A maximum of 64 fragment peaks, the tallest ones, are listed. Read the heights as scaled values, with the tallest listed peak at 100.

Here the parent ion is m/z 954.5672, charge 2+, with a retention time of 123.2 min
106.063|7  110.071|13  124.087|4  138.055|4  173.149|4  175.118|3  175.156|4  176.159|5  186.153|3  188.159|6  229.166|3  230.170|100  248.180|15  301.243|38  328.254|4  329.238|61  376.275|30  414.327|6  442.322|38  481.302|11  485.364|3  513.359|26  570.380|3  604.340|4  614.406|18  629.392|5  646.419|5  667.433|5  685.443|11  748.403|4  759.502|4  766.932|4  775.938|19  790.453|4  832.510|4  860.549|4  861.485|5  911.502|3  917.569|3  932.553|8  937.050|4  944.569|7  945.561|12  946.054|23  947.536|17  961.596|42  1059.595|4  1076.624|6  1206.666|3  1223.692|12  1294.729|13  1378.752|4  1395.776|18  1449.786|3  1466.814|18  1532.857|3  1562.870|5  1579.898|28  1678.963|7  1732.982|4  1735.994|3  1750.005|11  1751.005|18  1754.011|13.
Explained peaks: {"376.275": "y1", "646.419": "y4", "759.502": "y5", "860.549": "y6", "961.596": "y7", "481.302": "y7 2+", "1076.624": "y8", "1223.692": "y9", "1294.729": "y10", "1395.776": "y11", "1466.814": "y12", "1579.898": "y13", "790.453": "y13 2+", "329.238": "b1", "442.322": "b2", "513.359": "b3", "614.406": "b4", "685.443": "b5", "832.510": "b6", "947.536": "b7", "1532.857": "b13", "766.932": "b13 2+", "629.392": "y4-NH3", "944.569": "y7-NH3", "1059.595": "y8-NH3", "1206.666": "y9-NH3", "1378.752": "y11-NH3", "1449.786": "y12-NH3", "1562.870": "y13-NH3", "667.433": "b5-H2O", "301.243": "a1", "414.327": "a2", "485.364": "a3", "945.561": "precursor-H2O 2+", "946.054": "precursor-NH3 2+", "230.170": "tag ion"}
Match: (tmt)-VLATAFDTTLGGRK(tmt), probability 99%
Molecular formula: C80[13C]8H148N20[15N]2O24
Matched intensity: 76%
Bond coverage: 11 of 13
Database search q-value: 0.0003
Source protein: Heat shock 70 kDa protein 4 (Hspa4, Q61316)
Measured neutral mass: 1907.120 Da
Order taken from the database: G11-R13

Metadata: Species sampled: Mus musculus. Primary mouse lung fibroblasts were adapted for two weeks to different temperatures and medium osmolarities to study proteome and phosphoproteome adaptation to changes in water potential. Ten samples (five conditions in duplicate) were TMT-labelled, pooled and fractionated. Lysis in urea, Lys-C/trypsin digestion, TMT10plex labelling, pooled, basic pH reverse-phase fractionation into 18 fractions, nanoLC-MS/MS on Q Exactive Plus, data-dependent acquisition. Experimental condition: material: primary lung fibroblasts; tmt channels: control, hypoosmotic, hyperosmotic, low temperature, high temperature (duplicates) mixed in one run. Digestion: trypsin. Fragmentation technique: HCD.